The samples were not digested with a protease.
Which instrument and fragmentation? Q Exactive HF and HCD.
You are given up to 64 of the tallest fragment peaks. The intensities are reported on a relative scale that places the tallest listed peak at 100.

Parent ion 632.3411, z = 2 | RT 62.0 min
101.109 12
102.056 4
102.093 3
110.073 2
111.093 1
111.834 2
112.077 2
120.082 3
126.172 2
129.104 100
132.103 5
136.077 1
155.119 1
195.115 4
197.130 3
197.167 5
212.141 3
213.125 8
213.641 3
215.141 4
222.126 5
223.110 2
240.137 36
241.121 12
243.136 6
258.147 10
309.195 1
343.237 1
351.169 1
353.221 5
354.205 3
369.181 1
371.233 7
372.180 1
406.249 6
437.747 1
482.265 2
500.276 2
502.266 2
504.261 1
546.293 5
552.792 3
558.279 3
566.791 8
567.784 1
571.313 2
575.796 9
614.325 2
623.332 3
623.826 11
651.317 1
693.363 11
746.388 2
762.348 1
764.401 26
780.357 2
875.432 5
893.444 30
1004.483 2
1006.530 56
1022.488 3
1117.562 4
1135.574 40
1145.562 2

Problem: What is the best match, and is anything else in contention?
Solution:
#1 KELEAFREEL [0.99]

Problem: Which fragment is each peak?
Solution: y1 at 132.10, y4 at 546.29, y5 at 693.36, y6 at 764.40, y7 at 893.44, y8 at 1006.53, y9 at 1135.57, b2 at 258.15, b3 at 371.23, b4 at 500.28, b5 at 571.31, b7 2+ at 437.75, b8 2+ at 502.27, b9 2+ at 566.79, y2-H2O at 243.14, y3-H2O at 372.18, y6-H2O at 746.39, y7-H2O at 875.43, y9-H2O at 1117.56, b2-H2O at 240.14, b2-NH3 at 241.12, b3-H2O at 353.22, b3-NH3 at 354.21, b4-H2O at 482.27, b9-NH3 2+ at 558.28, a1 at 101.11, a3 at 343.24, parent-H2O 2+ at 623.33, parent-NH3 2+ at 623.83, int(EAFR) at 504.26, immonium E at 102.06, immonium F at 120.08

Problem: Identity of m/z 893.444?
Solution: Assignment for m/z 893.444: y7, i.e. the last 7 residues (EAFREEL), charge 1+.

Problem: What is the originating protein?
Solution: Alpha-2-macroglobulin receptor-associated protein (LRPAP1, P30533), residues 272 to 281.

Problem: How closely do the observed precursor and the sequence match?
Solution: The error is +13.4 ppm relative to the theoretical m/z of 632.3326.